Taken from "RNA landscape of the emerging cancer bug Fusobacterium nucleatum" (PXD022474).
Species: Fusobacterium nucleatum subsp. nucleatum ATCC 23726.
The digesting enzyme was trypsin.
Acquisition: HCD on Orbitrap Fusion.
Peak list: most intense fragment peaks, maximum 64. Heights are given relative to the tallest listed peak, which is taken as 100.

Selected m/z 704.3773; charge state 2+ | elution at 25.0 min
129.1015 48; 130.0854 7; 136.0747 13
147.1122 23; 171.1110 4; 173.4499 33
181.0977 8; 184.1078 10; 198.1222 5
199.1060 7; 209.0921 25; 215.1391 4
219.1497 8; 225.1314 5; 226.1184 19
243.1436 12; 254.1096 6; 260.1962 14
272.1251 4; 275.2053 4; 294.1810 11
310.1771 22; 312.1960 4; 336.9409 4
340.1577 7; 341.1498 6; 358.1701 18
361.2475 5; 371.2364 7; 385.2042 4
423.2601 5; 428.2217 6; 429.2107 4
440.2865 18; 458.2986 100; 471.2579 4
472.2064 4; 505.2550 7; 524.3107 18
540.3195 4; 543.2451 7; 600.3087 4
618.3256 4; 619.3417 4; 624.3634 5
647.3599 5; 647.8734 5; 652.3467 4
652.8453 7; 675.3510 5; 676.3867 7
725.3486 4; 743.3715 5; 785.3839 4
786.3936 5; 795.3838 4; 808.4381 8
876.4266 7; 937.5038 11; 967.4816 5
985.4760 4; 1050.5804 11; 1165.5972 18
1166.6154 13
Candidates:
1) NKDLENAVTLYK (confidence 99%)
Mods: none | Molecular formula: C62H102N16O21 | Calculated monoisotopic mass: 1406.7405 Da | Mass error: -0.4 ppm | Backbone bonds with an ion: 10 of 11
What each peak is: 129.1015 = y1-H2O | 130.0854 = y1-NH3 | 136.0747 = Y immonium | 147.1122 = y1 | 225.1314 = b2-H2O | 226.1184 = b2-NH3 | 243.1436 = b2 | 310.1771 = y2 | 340.1577 = b3-H2O | 341.1498 = b3-NH3 | 358.1701 = b3 | 423.2601 = y3 | 471.2579 = b4 | 472.2064 = internal DLEN | 524.3107 = y4 | 600.3087 = b5 | 647.3599 = y11(2+) | 785.3839 = b7 | 937.5038 = y8 | 967.4816 = b9-H2O | 985.4760 = b9 | 1050.5804 = y9 | 1165.5972 = y10